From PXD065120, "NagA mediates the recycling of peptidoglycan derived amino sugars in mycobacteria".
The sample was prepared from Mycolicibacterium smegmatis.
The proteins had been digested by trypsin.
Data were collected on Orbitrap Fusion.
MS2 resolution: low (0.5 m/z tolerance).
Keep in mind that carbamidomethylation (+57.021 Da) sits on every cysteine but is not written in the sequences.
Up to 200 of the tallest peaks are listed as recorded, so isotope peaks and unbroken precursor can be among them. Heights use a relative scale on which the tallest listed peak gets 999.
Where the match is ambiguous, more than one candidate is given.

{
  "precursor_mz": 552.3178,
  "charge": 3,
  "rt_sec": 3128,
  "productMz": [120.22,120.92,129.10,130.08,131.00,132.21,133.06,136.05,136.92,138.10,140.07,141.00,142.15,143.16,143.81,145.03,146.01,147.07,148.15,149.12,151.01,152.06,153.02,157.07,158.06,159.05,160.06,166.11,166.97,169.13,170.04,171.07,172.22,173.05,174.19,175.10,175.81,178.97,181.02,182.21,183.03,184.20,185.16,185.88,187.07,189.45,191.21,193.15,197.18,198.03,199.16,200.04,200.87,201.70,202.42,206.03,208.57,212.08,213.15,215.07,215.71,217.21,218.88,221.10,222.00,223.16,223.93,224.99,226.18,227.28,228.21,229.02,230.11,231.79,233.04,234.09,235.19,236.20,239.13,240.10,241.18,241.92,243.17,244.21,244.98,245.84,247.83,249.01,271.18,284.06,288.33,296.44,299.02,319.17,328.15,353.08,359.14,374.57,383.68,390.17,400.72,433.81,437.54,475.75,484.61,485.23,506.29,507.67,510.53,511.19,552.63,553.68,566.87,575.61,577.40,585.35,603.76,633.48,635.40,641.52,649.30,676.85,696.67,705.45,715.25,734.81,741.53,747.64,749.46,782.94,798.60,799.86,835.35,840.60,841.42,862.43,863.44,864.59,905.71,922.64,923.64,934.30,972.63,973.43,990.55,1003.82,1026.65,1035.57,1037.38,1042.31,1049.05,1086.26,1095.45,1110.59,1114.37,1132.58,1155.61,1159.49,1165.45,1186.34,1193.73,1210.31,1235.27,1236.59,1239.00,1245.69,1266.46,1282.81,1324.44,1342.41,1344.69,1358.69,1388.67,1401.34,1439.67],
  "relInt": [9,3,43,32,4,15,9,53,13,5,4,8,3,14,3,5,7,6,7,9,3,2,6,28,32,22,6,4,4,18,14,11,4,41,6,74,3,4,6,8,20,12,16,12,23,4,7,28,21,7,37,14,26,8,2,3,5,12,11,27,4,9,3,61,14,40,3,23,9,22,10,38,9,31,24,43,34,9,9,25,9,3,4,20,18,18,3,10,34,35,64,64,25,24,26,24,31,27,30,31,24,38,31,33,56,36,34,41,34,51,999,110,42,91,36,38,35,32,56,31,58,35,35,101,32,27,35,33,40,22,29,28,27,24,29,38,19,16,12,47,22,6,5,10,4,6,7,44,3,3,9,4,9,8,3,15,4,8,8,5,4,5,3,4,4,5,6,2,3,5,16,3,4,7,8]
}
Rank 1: RRPPILSEAEFLAR
Probability correct: 99%
PTMs: none | Elemental formula: C74H123N23O20 | Calculated monoisotopic mass: 1653.9315 Da | Explained intensity: 16% | Backbone bonds with an ion: 10 of 13 | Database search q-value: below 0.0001 | Protein: Ribonuclease E (rne, A0R152) | Protein positions: 363-376 | Organism: Mycolicibacterium smegmatis | Measured neutral mass: 1653.932 Da | Order not shown by the fragments: R1-P3, P4-I5
Peak annotations:
b12++: 705.45
b10++: 575.61
y1+: 175.10
b11++: 649.30
y5+: 635.40
b9++: 511.19
y8+: 922.64
y9+: 1035.57
a1+: 129.10
y4+: 506.29
b8++: 475.75
y3+: 359.14
y7+: 835.35
y8+ 13C: 923.64
immonium F: 120.22
y11+: 1245.69